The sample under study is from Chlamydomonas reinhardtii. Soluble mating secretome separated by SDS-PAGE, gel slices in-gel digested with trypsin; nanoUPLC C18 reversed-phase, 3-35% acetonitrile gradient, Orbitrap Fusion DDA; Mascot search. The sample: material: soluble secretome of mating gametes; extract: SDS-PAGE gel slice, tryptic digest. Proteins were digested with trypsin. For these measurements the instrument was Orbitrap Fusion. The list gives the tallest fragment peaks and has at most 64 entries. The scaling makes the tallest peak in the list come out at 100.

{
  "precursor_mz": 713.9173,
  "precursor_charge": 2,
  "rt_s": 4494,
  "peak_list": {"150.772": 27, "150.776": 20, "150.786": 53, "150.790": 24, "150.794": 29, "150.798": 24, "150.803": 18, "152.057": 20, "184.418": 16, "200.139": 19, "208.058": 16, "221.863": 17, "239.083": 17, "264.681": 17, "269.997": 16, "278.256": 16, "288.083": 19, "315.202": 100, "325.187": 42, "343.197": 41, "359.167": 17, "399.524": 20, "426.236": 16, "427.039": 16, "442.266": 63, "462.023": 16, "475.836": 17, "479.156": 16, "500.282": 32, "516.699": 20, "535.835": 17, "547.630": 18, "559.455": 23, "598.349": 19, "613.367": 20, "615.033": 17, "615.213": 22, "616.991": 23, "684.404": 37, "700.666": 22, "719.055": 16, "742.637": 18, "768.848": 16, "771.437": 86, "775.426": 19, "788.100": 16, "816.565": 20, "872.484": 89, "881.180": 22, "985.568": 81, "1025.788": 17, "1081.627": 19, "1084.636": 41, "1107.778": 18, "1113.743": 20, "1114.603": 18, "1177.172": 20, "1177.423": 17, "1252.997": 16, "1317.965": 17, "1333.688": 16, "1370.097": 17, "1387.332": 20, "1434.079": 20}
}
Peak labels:
* 315.202 = y(3) +PAK
* 500.282 = y(5) +GQ
* 613.367 = y(6) +L
* 684.404 = y(7) +A
* 771.437 = y(8) +S
* 872.484 = y(9) +T
* 985.568 = y(10) +L
* 1084.636 = y(11) +V
* 343.197 = b(3) +LTQ
* 442.266 = b(4) +V
* 200.139 = y(2)-18
* 426.236 = y(4)-17
* 325.187 = b(3)-18
Likeliest peptide: LTQVLTSALGQPAK (confidence 99%)
Mods: none
Molecular formula: C63H111N17O20
Monoisotopic mass: 1425.8191 Da
Cleavages seen: 8 of 13
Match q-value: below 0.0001
Taxon: Chlamydomonas reinhardtii
Order not shown by the fragments: L1-Q3, G10-Q11, P12-K14